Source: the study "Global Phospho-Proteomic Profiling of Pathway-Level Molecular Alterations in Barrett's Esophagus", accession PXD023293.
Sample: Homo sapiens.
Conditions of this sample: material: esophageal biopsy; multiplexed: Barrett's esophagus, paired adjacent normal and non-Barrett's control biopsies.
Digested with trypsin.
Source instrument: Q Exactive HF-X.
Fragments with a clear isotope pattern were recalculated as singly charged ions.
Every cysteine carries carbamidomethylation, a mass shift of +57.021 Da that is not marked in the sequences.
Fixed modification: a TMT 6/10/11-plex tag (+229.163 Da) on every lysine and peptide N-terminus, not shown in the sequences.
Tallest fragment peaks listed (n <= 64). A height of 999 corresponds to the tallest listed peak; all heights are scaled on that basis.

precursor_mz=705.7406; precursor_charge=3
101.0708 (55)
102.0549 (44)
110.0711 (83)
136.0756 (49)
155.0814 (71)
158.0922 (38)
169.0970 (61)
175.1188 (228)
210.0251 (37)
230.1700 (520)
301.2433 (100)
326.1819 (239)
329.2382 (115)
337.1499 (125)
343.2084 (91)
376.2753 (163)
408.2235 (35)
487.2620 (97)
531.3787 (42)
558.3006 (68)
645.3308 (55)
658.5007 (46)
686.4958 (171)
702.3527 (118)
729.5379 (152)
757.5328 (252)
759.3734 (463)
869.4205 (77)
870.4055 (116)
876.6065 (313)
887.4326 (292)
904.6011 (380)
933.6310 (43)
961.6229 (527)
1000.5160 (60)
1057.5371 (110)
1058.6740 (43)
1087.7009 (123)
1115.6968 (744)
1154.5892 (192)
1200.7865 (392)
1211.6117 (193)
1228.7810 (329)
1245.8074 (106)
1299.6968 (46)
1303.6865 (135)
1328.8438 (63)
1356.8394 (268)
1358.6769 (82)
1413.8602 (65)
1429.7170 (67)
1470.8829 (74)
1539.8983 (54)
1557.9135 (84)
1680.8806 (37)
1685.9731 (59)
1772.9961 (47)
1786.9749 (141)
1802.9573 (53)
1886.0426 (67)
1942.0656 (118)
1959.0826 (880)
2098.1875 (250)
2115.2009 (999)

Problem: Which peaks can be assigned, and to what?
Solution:
| m/z | ion |
|---|---|
| 101.0708 | imm Q |
| 155.0814 | int. GP |
| 158.0922 | y(1)-NH3 |
| 169.0970 | int. PA |
| 175.1188 | y(1) |
| 230.1700 | cleaved tag |
| 301.2433 | a(1) |
| 326.1819 | y(3)-NH3 |
| 329.2382 | b(1) |
| 343.2084 | y(3) |
| 487.2620 | y(5) |
| 558.3006 | y(6) |
| 645.3308 | y(7) |
| 658.5007 | a(2) |
| 686.4958 | b(2) |
| 702.3527 | y(8) |
| 729.5379 | a(3) |
| 757.5328 | b(3) |
| 759.3734 | y(9) |
| 869.4205 | y(10)-H2O |
| 870.4055 | y(10)-NH3 |
| 876.6065 | a(4) |
| 887.4326 | y(10) |
| 904.6011 | b(4) |
| 933.6310 | a(5) |
| 961.6229 | b(5) |
| 1000.5160 | y(11) |
| 1057.5371 | y(12) |
| 1058.6740 | b(6) |
| 1087.7009 | a(7) |
| 1115.6968 | b(7) |
| 1154.5892 | y(13) |
| 1200.7865 | a(8) |
| 1211.6117 | y(14) |
| 1228.7810 | b(8) |
| 1328.8438 | a(9) |
| 1356.8394 | b(9) |
| 1358.6769 | y(15) |
| 1413.8602 | b(10) |
| 1429.7170 | y(16) |
| 1470.8829 | b(11) |
| 1539.8983 | b(12)-H2O |
| 1557.9135 | b(12) |
| 1685.9731 | b(14) |
| 1772.9961 | b(15) |
| 1786.9749 | y(17) |
| 2115.2009 | precursor |

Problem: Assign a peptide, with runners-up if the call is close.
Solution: VKAFGPGLQGGSAGSPAR
Estimated confidence: 0.99

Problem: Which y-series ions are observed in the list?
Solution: y1, y3, y5, y6, y7, y8, y9, y10, y11, y12, y13, y14, y15, y16 and y17.